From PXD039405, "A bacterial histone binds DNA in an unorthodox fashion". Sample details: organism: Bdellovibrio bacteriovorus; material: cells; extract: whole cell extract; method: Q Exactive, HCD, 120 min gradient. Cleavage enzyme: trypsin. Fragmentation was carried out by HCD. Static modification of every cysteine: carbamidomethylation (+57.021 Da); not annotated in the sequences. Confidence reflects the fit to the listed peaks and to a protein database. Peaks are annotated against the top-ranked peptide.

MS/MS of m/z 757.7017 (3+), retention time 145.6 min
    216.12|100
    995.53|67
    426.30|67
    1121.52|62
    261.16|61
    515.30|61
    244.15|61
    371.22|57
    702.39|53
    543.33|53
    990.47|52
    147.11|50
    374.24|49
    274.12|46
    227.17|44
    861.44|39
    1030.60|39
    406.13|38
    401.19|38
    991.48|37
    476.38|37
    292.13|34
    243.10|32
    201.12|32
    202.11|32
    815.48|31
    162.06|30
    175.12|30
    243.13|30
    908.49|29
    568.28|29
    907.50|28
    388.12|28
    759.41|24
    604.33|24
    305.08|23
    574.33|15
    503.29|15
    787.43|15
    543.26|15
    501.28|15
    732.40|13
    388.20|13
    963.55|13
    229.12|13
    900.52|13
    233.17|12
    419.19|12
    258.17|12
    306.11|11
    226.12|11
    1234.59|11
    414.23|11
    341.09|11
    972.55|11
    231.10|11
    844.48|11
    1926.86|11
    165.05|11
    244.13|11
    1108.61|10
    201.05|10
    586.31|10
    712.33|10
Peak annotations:
147.11  y1 +K
261.16  y2 +N
374.24  y3 +L
503.29  y4 +E
604.33  y5 +T
861.44  y7 +EQ
990.47  y8 +E
1121.52  y9 +M
1234.59  y10 +L
292.13  b3 +GSF
732.40  b7
244.13  y2-NH3
274.12  b3-H2O
306.11  int. SSM
419.19  int. SSML
Best match: GSFLEVVSSMLMEEQTELNK, high, 99%
Mods: none
Calculated monoisotopic mass: 2270.0810 Da
Intensity explained: 26%
Bonds covered: 11 of 19
Protein match: Transcriptional regulator (B9G79_03850, A0A1Z3N5J7)
Residues: 220-239
Taxon: Bdellovibrio bacteriovorus
Order taken from the database: G1-F3, L4-V7, S8-M10, E14-Q15